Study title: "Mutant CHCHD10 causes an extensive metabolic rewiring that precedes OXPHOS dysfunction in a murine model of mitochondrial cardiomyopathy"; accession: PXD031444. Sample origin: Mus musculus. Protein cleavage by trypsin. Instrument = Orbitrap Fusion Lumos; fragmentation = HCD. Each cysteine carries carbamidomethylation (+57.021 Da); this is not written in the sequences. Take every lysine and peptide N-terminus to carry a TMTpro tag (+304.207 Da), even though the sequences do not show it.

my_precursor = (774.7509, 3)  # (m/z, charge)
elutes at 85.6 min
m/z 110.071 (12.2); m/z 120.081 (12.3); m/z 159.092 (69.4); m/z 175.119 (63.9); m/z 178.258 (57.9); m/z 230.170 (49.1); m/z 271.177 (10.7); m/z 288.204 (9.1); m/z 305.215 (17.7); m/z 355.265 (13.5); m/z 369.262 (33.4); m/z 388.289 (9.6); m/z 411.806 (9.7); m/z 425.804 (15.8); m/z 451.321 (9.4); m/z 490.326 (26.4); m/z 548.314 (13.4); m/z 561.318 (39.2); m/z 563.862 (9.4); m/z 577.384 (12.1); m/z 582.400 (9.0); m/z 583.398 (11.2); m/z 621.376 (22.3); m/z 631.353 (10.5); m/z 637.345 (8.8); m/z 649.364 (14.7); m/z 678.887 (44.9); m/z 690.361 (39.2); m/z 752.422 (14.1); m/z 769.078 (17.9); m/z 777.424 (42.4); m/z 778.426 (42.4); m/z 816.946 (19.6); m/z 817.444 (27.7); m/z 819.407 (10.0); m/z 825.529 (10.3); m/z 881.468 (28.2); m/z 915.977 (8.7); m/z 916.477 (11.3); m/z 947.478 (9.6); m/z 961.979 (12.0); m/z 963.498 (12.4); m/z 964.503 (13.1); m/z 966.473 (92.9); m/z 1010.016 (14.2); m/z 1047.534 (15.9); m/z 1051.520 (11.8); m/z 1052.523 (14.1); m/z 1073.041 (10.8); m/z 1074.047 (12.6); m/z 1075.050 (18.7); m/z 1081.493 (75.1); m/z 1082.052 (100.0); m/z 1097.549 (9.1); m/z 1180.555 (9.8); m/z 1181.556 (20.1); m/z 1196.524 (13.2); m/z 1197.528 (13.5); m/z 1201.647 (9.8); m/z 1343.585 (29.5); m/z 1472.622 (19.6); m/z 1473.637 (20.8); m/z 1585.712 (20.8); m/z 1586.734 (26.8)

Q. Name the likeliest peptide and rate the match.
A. KIEFDDFEECLLR (almost certain, 99%)

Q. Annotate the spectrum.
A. 120.081 (Imm-F); 175.119 (y1); 271.177 (y2-17); 288.204 (y2); 305.215 (intact tag); 369.262 (b1^2+); 425.804 (b2^2+); 490.326 (b3^2+); 561.318 (y4); 563.862 (b4^2+); 621.376 (b5^2+); 678.887 (b6^2+); 690.361 (y5); 752.422 (b7^2+); 769.078 (precursor-17^3+); 816.946 (b8^2+); 817.444 (b8^2+ isotope); 819.407 (y6); 881.468 (b9^2+); 966.473 (y7); 1081.493 (y8); 1196.524 (y9); 1197.528 (y9 isotope); 1343.585 (y10); 1585.712 (y12)

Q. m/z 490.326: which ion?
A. For m/z 490.326, the assignment is b3^2+: the first 3 residues (KIE), charge 2+.

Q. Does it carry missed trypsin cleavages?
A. The sequence shows 1: after K1.

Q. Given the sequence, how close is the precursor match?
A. +3.7 ppm, based on a calculated m/z of 774.7480.

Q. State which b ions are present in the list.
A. b1, b2, b3, b4, b5, b6, b7, b8 and b9.